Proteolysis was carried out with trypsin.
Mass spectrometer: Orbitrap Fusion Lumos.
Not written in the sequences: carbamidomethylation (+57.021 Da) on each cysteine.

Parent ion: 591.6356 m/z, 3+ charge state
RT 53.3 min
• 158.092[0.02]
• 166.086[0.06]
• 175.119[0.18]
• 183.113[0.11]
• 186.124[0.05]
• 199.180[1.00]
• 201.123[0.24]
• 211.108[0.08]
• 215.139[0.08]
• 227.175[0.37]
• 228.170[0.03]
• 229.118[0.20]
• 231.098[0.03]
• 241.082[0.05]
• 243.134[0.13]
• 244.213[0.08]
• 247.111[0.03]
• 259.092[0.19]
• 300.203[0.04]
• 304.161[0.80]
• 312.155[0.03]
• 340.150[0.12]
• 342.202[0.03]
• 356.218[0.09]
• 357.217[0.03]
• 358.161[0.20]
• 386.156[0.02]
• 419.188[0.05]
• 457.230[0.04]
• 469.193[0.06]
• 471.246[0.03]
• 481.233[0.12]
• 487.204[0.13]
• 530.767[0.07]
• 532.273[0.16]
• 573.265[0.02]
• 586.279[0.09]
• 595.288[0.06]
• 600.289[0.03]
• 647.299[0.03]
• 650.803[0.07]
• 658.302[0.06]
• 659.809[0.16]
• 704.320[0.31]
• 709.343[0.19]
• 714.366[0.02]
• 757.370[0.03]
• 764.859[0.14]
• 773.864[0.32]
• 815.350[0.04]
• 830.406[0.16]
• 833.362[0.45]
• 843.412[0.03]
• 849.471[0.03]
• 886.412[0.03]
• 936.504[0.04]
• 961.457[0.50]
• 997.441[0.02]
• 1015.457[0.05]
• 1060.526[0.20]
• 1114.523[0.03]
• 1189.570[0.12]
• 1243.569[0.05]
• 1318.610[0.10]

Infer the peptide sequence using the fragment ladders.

Given a precursor m/z of 591.6356 and a charge of 3+, the neutral mass equals 1771.885 Da.

We read the y series from the C-terminus, starting from water plus a proton (19.018):
y1 175.119: +156.101 = R
y2 304.161: +129.042 = E
y3 419.188: +115.027 = D
y4 532.273: +113.085 = L/I
y5 647.299: +115.026 = D
y6 704.320: +57.021 = G
y7 833.362: +129.042 = E
y8 961.457: +128.095 = K
y9 1060.526: +99.069 = V
y10 1189.570: +129.044 = E
y11 1318.610: +129.040 = E
Whole peptide (MH+) minus the last y ion: 454.28 = a stretch that the mass alone does not identify

For the b series, read from the N-terminus and start from a proton (1.007):
b2 227.175: +226.168 = a mass that would fit L/I + L/I
b3 356.218: +129.043 = E

b 356.218 plus y 1318.610 differs from the neutral mass plus two protons by 99.07 = V

Reading, N- to C-terminus: {226.168}EVEEVKEGDLDER (unresolved stretches are given as masses). Any L could be I.

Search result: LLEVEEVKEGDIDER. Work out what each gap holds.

226.168 = LL (calculated 226.168)
Peptide mass: 1771.884 Da (calculated).

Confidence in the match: 99%
Ions assigned:
158.09 y1-NH3
175.12 y1
199.18 a2
201.12 int EV-CO
211.11 int EV-H2O
215.14 int LE-CO
227.18 b2
228.17 int VK
229.12 int EV
231.10 int EE-CO
241.08 int EE-H2O
243.13 int LE
259.09 int EE
304.16 y2
340.15 int EVE-H2O
342.20 int LEV
356.22 b3
358.16 int EVE
419.19 y3
457.23 int VEEV
471.25 int LEVE
481.23 y8²⁺
487.20 int EVEE
530.77 y9²⁺
532.27 y4
586.28 y10-H2O²⁺
595.29 y10²⁺
647.30 y5
650.80 y11-H2O²⁺
659.81 y11²⁺
704.32 y6
709.34 y12²⁺
764.86 y13-H2O²⁺
773.86 y13²⁺
815.35 y7-H2O
830.41 y14²⁺
833.36 y7
961.46 y8
1060.53 y9
1189.57 y10
1318.61 y11